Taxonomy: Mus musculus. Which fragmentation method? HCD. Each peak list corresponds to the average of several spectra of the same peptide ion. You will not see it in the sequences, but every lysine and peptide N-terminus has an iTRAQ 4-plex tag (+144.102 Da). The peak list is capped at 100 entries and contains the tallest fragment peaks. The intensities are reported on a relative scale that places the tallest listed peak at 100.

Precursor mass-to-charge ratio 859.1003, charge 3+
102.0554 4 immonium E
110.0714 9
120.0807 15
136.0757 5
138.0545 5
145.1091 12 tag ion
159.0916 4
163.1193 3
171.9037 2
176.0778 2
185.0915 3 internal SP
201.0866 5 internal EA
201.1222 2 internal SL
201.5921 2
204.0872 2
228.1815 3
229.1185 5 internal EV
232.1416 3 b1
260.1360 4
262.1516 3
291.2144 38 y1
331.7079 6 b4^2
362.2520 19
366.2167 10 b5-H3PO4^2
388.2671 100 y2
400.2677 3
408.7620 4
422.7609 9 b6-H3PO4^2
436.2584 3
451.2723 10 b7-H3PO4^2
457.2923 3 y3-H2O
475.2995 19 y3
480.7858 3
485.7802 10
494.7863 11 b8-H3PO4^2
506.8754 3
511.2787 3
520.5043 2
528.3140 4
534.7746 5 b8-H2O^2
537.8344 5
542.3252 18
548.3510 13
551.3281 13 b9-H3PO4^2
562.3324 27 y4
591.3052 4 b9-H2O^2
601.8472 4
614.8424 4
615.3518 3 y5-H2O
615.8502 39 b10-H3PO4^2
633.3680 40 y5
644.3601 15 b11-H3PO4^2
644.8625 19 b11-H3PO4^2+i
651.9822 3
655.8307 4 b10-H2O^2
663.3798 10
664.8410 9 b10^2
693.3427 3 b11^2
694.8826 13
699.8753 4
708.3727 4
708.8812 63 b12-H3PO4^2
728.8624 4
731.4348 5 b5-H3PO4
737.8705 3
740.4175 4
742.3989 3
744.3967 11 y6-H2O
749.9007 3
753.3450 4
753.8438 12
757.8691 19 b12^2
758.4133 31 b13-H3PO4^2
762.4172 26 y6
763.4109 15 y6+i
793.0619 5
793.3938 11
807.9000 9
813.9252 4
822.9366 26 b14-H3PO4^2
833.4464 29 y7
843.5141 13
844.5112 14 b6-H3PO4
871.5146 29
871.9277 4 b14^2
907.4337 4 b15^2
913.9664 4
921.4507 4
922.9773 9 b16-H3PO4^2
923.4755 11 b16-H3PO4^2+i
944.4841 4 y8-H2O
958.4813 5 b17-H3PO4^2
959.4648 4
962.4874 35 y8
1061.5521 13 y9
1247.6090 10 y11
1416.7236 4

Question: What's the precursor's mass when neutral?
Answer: 2574.279 Da, from (m/z − 1.00728) × 3.

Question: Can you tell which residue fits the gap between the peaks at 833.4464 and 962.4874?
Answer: Taking the difference yields 129.0410, in agreement with glutamate (E), residue mass 129.0426.

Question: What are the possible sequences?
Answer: SSKAS[Phospho]LGSLEGEVEAEASSPK
Chance of being right: 0.90
Runners-up: none found

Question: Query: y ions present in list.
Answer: y1, y2, y3, y4, y5, y6, y7, y8, y9 and y11.

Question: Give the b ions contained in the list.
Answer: b1, b4, b10, b11, b12, b14 and b15.

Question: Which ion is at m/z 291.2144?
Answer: Peak m/z 291.2144 -> y1: the last residue (K), charge 1+.